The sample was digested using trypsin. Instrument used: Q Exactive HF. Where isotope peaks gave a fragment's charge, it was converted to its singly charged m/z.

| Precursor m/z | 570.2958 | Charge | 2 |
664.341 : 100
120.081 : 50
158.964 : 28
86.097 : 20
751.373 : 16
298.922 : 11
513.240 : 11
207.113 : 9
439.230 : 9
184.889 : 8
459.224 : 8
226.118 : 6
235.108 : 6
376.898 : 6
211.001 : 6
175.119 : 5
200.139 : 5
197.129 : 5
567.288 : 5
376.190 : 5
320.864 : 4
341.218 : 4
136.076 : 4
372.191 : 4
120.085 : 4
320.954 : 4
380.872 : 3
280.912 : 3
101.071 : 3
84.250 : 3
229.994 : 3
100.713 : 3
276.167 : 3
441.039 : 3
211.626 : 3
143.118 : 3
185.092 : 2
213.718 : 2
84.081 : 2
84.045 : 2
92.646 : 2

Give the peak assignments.
175.119 = y1, 276.167 = y2, 439.230 = y3, 567.288 = y4, 664.341 = y5, 751.373 = y6, 376.190 = y6^2, 372.191 = b3-NH3, 459.224 = b4-NH3, 101.071 = a1, 185.092 = SP internal, 207.113 = FS-CO internal, 226.118 = PQ internal, 235.108 = FS internal, 84.045 = immonium Q-NH3, 86.097 = immonium L/I, 120.081 = immonium F, 136.076 = immonium Y

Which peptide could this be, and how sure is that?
{"QLFSPQYTR": "very strong"}

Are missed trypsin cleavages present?
Missed sites: 0.

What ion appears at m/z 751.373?
The signal at m/z 751.373 is annotated y6: the last 6 residues (SPQYTR), charge 1+.

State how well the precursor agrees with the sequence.
Error -0.1 ppm vs. calculated m/z 570.2958.

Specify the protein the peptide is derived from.
Putative membrane protein (NVIE_013870, A0A060HPZ7), residues 16 to 24.